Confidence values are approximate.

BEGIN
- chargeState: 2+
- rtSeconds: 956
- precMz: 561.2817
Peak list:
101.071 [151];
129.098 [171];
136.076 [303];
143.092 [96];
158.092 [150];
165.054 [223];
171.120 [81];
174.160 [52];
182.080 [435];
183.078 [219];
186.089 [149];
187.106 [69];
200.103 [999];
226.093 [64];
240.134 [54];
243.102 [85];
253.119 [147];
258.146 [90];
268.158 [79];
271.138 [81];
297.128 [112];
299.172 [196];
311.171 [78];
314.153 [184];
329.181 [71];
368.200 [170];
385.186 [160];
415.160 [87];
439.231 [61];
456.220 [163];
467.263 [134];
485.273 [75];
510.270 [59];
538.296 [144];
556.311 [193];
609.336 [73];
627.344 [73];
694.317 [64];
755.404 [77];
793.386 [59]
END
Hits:
1. AQVSVAAQNAY - 0.99
Mods: none
Elemental formula: C48H76N14O17
Precursor error: -2.2 ppm
Bonds covered: 8 of 10
Specificity: one end was not made by the enzyme
Residues whose order the peaks leave open: A1-Q2, S4-V5
Labelled peaks: {"immonium Q": 101.07, "immonium Y": 136.08, "int. NA-CO": 158.09, "y1": 182.08, "b2-NH3": 183.08, "int. NA": 186.09, "int. VS": 187.11, "b2": 200.10, "int. SVA-H2O": 240.13, "y2": 253.12, "int. SVA": 258.15, "int. AAQ": 271.14, "b3": 299.17, "int. SVAA": 329.18, "int. AAQN": 385.19, "b5-H2O": 467.26, "b5": 485.27, "b6-H2O": 538.30, "b6": 556.31, "b7-H2O": 609.34, "b7": 627.34, "b8": 755.40}

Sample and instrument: Protein cleavage by trypsin.